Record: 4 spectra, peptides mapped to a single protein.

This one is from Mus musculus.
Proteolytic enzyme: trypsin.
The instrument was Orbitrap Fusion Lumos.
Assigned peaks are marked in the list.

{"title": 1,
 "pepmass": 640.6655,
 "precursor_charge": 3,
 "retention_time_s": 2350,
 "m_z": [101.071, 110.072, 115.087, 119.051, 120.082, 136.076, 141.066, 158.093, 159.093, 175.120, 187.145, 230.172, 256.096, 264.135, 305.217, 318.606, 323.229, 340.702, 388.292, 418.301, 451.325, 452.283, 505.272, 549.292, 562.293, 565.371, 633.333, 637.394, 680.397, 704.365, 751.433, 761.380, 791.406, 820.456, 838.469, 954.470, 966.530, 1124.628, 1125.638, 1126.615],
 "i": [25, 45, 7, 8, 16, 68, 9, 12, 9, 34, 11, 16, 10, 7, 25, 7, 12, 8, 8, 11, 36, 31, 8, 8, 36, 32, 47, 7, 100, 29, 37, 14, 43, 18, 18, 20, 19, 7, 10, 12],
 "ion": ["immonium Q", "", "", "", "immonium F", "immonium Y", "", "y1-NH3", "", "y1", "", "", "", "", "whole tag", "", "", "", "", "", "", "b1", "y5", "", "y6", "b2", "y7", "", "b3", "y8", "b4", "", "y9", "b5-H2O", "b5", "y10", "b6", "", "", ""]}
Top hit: (tmtpro)-FLDASQYSAAGGSSVR 99%

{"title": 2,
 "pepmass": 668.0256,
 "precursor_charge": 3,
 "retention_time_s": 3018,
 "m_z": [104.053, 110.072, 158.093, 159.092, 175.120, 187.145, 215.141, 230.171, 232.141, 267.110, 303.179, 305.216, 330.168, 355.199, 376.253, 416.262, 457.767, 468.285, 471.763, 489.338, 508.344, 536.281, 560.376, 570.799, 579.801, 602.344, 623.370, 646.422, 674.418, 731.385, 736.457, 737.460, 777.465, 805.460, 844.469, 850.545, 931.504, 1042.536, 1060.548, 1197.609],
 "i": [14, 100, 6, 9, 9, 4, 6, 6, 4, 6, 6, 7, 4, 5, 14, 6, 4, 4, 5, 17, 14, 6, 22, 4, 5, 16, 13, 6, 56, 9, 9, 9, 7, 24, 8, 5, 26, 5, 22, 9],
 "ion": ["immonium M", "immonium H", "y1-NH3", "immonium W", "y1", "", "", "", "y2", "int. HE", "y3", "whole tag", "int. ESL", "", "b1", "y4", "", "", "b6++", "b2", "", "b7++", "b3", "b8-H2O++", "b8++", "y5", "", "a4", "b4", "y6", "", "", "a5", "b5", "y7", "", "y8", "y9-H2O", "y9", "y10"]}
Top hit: (tmtpro)-ALANMHESLEWLAGR 99%

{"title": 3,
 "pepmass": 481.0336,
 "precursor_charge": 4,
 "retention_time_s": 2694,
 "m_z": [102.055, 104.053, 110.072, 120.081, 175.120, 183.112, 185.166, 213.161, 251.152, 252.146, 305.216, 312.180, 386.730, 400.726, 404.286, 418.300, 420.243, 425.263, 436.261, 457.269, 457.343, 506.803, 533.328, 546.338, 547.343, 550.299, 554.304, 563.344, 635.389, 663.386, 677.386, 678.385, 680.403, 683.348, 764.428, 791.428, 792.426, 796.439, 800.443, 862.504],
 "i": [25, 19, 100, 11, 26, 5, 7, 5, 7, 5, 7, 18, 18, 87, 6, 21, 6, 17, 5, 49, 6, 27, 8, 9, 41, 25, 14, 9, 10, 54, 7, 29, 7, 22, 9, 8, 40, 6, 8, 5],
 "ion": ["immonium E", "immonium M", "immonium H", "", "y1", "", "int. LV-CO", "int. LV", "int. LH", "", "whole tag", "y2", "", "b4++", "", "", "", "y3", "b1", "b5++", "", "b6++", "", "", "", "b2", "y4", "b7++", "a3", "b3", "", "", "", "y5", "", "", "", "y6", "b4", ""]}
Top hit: (tmtpro)-MNLHLVLIEELHR 99%

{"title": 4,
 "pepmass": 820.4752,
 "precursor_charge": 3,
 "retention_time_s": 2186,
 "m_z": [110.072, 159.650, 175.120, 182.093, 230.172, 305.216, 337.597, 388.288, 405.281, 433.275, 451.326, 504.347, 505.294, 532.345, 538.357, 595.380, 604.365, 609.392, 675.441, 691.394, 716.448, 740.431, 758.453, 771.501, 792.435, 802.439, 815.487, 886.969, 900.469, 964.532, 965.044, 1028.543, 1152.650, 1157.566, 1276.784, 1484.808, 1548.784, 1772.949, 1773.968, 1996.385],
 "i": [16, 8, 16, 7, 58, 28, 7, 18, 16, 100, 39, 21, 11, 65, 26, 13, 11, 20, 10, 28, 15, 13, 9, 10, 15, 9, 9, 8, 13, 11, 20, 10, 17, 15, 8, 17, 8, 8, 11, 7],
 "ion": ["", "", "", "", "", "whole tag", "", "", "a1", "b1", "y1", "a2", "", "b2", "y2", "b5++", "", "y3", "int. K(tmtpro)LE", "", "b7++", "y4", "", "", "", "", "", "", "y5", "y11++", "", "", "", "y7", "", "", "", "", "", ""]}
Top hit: (tmtpro)-QVPQK(tmtpro)LEQC(cam)MASK(tmtpro) 99%

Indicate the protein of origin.
Exocyst complex component 4 (Exoc4, O35382).

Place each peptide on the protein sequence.
QVPQKLEQCMASK (136-148), MNLHLVLIEELHR (186-198), FLDASQYSAAGGSSVR (242-257), ALANMHESLEWLAGR (710-724).

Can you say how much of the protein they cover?
That is 57 of 975 residues, so 6%.